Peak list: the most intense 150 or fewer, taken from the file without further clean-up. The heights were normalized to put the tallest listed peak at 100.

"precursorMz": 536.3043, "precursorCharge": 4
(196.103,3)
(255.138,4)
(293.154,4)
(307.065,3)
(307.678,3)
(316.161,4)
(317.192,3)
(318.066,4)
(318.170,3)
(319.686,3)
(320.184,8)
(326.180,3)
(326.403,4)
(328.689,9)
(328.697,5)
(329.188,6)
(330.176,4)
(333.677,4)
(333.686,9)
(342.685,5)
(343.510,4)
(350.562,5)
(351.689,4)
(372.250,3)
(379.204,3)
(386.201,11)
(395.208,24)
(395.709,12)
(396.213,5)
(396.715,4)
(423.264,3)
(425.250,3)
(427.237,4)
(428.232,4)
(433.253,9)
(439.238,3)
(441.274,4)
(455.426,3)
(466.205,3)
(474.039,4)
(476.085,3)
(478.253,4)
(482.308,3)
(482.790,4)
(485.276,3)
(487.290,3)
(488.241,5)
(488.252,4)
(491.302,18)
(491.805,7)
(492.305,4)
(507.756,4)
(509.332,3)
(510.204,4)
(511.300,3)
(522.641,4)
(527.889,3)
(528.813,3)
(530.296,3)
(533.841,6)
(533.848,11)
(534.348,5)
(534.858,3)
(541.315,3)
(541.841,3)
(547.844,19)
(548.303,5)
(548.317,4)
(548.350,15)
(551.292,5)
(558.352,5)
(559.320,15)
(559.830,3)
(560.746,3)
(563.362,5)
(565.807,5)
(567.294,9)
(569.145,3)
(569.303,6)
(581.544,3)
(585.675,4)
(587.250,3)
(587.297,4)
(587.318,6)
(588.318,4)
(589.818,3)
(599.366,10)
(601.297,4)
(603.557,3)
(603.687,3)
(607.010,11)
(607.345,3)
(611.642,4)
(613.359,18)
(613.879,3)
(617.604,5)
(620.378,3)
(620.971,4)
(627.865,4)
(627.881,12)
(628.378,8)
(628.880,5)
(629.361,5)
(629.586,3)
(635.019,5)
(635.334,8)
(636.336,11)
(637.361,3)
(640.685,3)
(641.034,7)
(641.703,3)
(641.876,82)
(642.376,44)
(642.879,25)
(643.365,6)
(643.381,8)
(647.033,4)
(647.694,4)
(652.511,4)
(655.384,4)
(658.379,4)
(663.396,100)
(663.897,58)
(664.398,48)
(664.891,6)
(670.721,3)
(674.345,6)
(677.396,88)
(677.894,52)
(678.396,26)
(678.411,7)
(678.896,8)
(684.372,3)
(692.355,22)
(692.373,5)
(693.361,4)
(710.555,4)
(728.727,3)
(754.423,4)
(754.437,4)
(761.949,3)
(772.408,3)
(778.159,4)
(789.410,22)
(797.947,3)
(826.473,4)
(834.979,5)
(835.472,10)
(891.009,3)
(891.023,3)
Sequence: GASGRLLRAVIMGAPGSGKGTVS, good
PTMs: none; Monoisotopic mass: 2141.1739 Da; Error: +6.6 ppm; Bond coverage: 9 of 22; Protein match: GTP:AMP phosphotransferase AK3, mitochondrial (Ak3, Q9WTP7); Protein positions: 2-24; Neutral mass: 2141.188 Da; Order not fixed by the main ion series: G1-L7, R8-V10, G18-S23
Ions assigned: [(548.303, "y6"), (635.334, "y7"), (318.170, "y7 2+"), (692.355, "y8"), (789.410, "y9"), (395.208, "y9 2+"), (655.384, "b7"), (491.302, "b10 2+"), (547.844, "b11 2+"), (613.359, "b12 2+"), (641.876, "b13 2+"), (677.396, "b14 2+"), (754.423, "b16 2+"), (797.947, "b17 2+"), (530.296, "y6-H2O"), (674.345, "y8-H2O"), (386.201, "y9-H2O 2+"), (319.686, "b7-NH3 2+"), (433.253, "b9-NH3 2+"), (482.790, "b10-NH3 2+"), (330.176, "int. GSGK"), (395.709, "y9 2+ isotope"), (396.213, "y9 2+ 2nd isotope"), (396.715, "y9 2+ 3rd isotope"), (491.805, "b10 2+ isotope"), (492.305, "b10 2+ 2nd isotope"), (548.350, "b11 2+ isotope"), (642.376, "b13 2+ isotope"), (642.879, "b13 2+ 2nd isotope"), (643.381, "b13 2+ 3rd isotope"), (677.894, "b14 2+ isotope"), (678.396, "b14 2+ 2nd isotope"), (678.896, "b14 2+ 3rd isotope"), (693.361, "y8 isotope")]

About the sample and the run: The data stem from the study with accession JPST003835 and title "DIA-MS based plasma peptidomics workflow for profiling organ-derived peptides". The sample material stems from Mus musculus. Recorded for this sample: material: kidney; extract: endogenous peptide extract. Protease digestion: not performed. MS instrument: timsTOF HT.